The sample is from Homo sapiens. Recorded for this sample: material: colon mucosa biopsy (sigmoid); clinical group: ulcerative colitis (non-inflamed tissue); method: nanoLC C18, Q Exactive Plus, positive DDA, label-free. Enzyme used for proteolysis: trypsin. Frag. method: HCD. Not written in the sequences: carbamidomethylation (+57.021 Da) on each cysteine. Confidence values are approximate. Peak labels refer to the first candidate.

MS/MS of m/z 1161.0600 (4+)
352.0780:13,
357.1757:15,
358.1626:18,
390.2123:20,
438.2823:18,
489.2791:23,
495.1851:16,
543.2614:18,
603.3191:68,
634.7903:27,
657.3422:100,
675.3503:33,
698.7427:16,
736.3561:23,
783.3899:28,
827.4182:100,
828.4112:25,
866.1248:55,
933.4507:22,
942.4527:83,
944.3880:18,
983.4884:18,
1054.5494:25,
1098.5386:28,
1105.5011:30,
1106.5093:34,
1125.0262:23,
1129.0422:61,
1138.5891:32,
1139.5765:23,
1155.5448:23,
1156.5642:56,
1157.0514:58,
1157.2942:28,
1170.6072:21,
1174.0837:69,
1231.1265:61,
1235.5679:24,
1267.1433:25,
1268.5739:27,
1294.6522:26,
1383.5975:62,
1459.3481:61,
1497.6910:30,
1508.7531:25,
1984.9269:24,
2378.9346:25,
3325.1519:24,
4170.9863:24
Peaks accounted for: 390.2123 (y3 +NTR); 489.2791 (y4 +V); 603.3191 (y5 +N); 827.4182 (y7 +SH); 942.4527 (y8 +D); 1105.5011 (y9 +Y); 1268.5739 (y10 +Y); 634.7903 (y10 2+); 1383.5975 (y11 +D); 1174.0837 (b21 2+); 1156.5642 (prec-NH3 4+); 358.1626 (int(ELD)); 1106.5093 (y9 13C)
Ranked matches:
* KHEAFESDLAAHQDRVEQIAAIAQELNELDYYDSHNVNTR with an M+1 precursor, probability 40%
* KHEAFESDLAAHQDRVEQIAAIAQELN[Deamidated]ELDYYDSHNVNTR, probability 10%
* KHEAFESDLAAHQDRVEQIAAIAQ[Deamidated]ELNELDYYDSHNVNTR, probability 5%
* another sequence or form, probability 45%
Observed mass: 4640.211 Da (M+1 peak)